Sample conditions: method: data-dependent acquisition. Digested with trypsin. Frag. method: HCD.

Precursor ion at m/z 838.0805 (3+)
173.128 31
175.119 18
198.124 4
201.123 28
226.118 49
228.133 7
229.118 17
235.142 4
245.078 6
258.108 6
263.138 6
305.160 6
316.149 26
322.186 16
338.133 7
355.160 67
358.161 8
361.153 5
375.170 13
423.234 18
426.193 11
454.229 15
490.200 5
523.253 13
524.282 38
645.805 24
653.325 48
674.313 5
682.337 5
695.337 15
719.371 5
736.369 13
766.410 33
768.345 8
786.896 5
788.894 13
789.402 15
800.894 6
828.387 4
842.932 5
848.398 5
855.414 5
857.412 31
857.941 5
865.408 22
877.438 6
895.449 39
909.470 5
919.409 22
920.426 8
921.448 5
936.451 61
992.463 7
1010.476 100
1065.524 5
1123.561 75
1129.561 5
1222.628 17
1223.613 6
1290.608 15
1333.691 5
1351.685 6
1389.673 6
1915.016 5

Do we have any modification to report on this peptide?
Yes, modified as follows: oxidation on M4.

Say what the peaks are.
y1: 175.119
y2: 322.186
y3: 423.234
y4: 524.282
y5: 653.325
y6: 766.410
y7: 895.449
y8: 1010.476
y9: 1123.561
y10: 1222.628
y11: 1351.685
y13²⁺: 788.894
b2: 263.138
b4: 523.253
b6: 736.369
b7: 865.408
b8: 936.451
b11: 1290.608
b12: 1389.673
y2-NH3: 305.160
y7-H2O: 877.438
y8-H2O: 992.463
a2: 235.142
PQ-CO internal: 198.124
VE-CO internal: 201.123
PQ internal: 226.118
VE internal: 229.118
DE internal: 245.078
QE internal: 258.108
PQE internal: 355.160
IDE internal: 358.161
M(ox)NV internal: 361.153
LM(ox)N internal: 375.170
PQEV internal: 454.229
PQEVID internal: 682.337
y13²⁺ iso1: 789.402

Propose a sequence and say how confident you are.
#1 YVLM(ox)NVEAPQEVIDELETTFR (prob. 0.99)

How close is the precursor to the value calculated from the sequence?
m/z calculated: 838.0807. Resulting error: -0.3 ppm.

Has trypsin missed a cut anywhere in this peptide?
No, none.